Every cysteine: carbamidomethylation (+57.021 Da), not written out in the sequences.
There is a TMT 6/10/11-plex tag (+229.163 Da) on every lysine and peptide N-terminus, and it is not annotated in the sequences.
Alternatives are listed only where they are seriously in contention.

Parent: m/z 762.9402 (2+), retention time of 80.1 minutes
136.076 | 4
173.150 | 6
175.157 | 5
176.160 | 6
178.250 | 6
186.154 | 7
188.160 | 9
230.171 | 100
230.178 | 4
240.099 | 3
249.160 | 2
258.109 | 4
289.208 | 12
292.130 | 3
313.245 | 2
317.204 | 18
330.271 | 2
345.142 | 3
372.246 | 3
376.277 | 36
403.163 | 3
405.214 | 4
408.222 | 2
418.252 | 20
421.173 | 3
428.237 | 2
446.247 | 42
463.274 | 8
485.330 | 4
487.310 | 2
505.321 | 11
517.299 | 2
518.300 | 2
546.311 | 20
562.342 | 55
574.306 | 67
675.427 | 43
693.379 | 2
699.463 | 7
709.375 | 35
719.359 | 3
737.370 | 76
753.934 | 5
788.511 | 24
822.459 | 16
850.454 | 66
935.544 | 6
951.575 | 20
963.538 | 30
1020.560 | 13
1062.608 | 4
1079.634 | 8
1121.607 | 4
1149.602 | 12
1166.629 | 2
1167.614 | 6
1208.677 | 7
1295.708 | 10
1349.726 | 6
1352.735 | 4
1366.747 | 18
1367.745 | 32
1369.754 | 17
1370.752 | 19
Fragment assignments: 376.277 -> y1 | 505.321 -> y2 | 562.342 -> y3 | 675.427 -> y4 | 788.511 -> y5 | 951.575 -> y6 | 1079.634 -> y7 | 1208.677 -> y8 | 317.204 -> b1 | 446.247 -> b2 | 574.306 -> b3 | 737.370 -> b4 | 850.454 -> b5 | 963.538 -> b6 | 1020.560 -> b7 | 1149.602 -> b8 | 487.310 -> y2-18 | 1062.608 -> y7-17 | 428.237 -> b2-18 | 719.359 -> b4-18 | 289.208 -> a1 | 418.252 -> a2 | 546.311 -> a3 | 709.375 -> a4 | 822.459 -> a5 | 935.544 -> a6 | 1121.607 -> a8 | 753.934 -> precursor-18^2 | 240.099 -> int(EQ-18) | 258.109 -> int(EQ) | 292.130 -> int(QY) | 403.163 -> int(EQY-18) | 405.214 -> int(QYL) | 421.173 -> int(EQY) | 518.300 -> int(QYLL) | 136.076 -> imm(Y) | 230.171 -> tag ion
Ranking:
1) SEQYLLGEK - 99%
Mods: only the fixed ones; Formula: C63[13C]8H115N13[15N]2O21; Calculated monoisotopic mass: 1523.8601 Da; Error: +3.8 ppm; Share of listed intensity explained: 80%; Bond coverage: 8 of 8; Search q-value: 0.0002

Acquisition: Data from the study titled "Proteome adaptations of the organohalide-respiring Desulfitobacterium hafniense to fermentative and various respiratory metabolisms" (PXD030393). The sample is from Desulfitobacterium hafniense DCB-2. Conditions of this sample: strain: DCB-2; material: cells; extract: OFF-Gel peptide fraction; fraction: 02. Peptides were generated by digestion with trypsin. Setup: Orbitrap Fusion Lumos, HCD.